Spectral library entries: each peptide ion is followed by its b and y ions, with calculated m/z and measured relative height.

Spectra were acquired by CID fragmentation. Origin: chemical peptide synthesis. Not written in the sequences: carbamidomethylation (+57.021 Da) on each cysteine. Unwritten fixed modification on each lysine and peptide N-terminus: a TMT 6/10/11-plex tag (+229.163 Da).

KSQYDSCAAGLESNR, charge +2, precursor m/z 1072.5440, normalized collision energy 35
376.194	12	y3
505.237	4	y4
587.428	28	b1
618.321	3	y5
664.339	4	b7(2+)
674.460	7	b2
675.342	13	y6
699.858	7	b8(2+)
735.377	7	b9(2+)
746.379	9	y7
763.887	14	b10(2+)
779.334	3	y14(2+)
802.519	13	b3
817.416	8	y8
820.429	5	b11(2+)
884.951	11	b12(2+)
928.467	2	b13(2+)
965.582	14	b4
977.447	9	y9
985.488	16	b14(2+)
1080.609	100	b5
1167.641	4	b6
1179.506	8	y11
1327.672	3	b7
1342.569	7	y12
1398.709	7	b8
1469.746	11	b9
1470.628	12	y13
1526.767	4	b10
1557.660	21	y14
1639.851	5	b11
1768.894	10	b12
1969.969	7	b14

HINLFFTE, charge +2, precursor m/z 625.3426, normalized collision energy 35
249.108	32	y2
354.224	13	b4(2+)
367.229	2	b1
396.177	21	y3
427.758	46	b5(2+)
480.313	6	b2
501.292	49	b6(2+)
543.245	100	y4
551.816	36	b7(2+)
594.356	12	b3
656.329	2	y5
707.440	27	b4
770.372	2	y6
854.509	57	b5
883.456	1	y7
1001.577	49	b6
1102.625	1	b7

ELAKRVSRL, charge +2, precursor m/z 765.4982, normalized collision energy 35
359.213	5	b1
375.235	1	y3
472.297	2	b2
474.303	4	y4
528.850	2	b5(2+)
529.853	9	y7(2+)
543.334	2	b3
578.384	12	b6(2+)
586.395	23	y8(2+)
621.900	10	b7(2+)
630.405	23	y5
699.951	100	b8(2+)
900.592	2	b4
1056.693	4	b5
1058.700	1	y7
1155.761	2	b6
1171.784	2	y8
1242.793	4	b7

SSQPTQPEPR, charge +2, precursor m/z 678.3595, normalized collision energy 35
272.172	74	y2
317.202	6	b1
404.234	8	b2
498.267	17	y4
532.293	37	b3
626.326	2	y5
629.346	3	b4
727.373	2	y6
730.393	8	b5
824.426	41	y7
858.452	41	b6
952.485	7	y8
955.505	1	b7
1039.517	13	y9
1084.547	100	b8
1181.600	2	b9

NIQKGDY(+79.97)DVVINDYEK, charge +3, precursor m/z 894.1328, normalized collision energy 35
344.213	4	b1
376.276	15	y1
457.297	6	b2
471.810	13	b4(2+)
500.321	3	b5(2+)
505.318	9	y2
557.835	40	b6(2+)
585.356	6	b3
604.840	1	y8(2+)
668.382	47	y3
679.349	5	b7(2+)
736.863	66	b8(2+)
783.409	16	y4
786.397	68	b9(2+)
835.931	100	b10(2+)
841.382	9	y11(2+)
869.892	6	y12(2+)
897.452	3	y5
942.614	4	b4
949.495	17	b12(2+)
999.635	5	b5
1007.008	48	b13(2+)
1010.536	38	y6
1048.521	8	y13(2+)
1088.540	8	b14(2+)
1109.604	16	y7
1112.551	3	y14(2+)
1114.662	2	b6
1153.061	6	b15(2+)
1169.093	5	y15(2+)
1208.672	23	y8
1323.699	3	y9
1472.719	1	b8
1566.729	6	y10
1571.787	1	b9
1670.855	1	b10
1738.777	2	y12

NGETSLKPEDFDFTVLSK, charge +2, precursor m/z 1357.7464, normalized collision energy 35
463.308	8	y2
530.277	8	b3
576.392	15	y3
631.325	5	b4
675.460	8	y4
718.357	9	b5
765.414	7	b10(2+)
776.508	7	y5
831.441	14	b6
838.948	2	b11(2+)
896.462	8	b12(2+)
923.576	52	y6
942.530	7	y12(2+)
969.996	3	b13(2+)
999.072	4	y13(2+)
1020.520	7	b14(2+)
1038.603	8	y7
1042.588	5	y14(2+)
1070.054	7	b15(2+)
1093.111	14	y15(2+)
1126.596	11	b16(2+)
1170.112	3	b17(2+)
1185.672	71	y8
1188.699	100	b7
1285.752	3	b8
1300.699	11	y9
1414.794	10	b9
1429.741	2	y10
1526.794	89	y11
1529.821	60	b10
1676.890	3	b11
1791.917	37	b12
1884.052	11	y12
1938.985	3	b13
1997.136	5	y13